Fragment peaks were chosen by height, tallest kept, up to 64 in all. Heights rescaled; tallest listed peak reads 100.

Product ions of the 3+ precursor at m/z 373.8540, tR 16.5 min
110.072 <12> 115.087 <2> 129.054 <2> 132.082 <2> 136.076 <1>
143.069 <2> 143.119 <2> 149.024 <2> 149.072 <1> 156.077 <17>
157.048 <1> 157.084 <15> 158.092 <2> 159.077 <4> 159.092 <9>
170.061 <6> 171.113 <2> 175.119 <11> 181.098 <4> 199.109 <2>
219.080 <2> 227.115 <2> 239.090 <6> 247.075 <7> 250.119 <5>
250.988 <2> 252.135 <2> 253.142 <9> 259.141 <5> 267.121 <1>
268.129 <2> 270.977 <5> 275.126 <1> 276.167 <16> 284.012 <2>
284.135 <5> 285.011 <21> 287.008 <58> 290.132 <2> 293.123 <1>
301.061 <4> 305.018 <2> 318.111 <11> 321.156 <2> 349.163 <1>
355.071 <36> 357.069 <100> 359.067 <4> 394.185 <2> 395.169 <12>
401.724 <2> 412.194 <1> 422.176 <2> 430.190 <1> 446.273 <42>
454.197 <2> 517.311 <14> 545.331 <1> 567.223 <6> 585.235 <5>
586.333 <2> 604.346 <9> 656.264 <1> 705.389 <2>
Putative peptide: MDAPTSAAVTR (prob. 0.99)
Molecular formula: C45H78N14O17S
Calculated mass: 1118.5390 Da
Matched intensity: 25%
Bonds covered: 8 of 10
Order not shown by the fragments: M1-D2, A8-V9
Assignments: 158.092 y1-NH3, 175.119 y1, 219.080 a2, 247.075 b2, 259.141 y2-NH3, 276.167 y2, 318.111 b3, 401.724 y8 2+, 446.273 y4, 517.311 y5, 585.235 b6-H2O, 586.333 y6-H2O, 604.346 y6, 656.264 b7-H2O, 705.389 y7

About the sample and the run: The sample is from Homo sapiens. Digestion of the proteins employed trypsin. Ion dissociation was performed by HCD.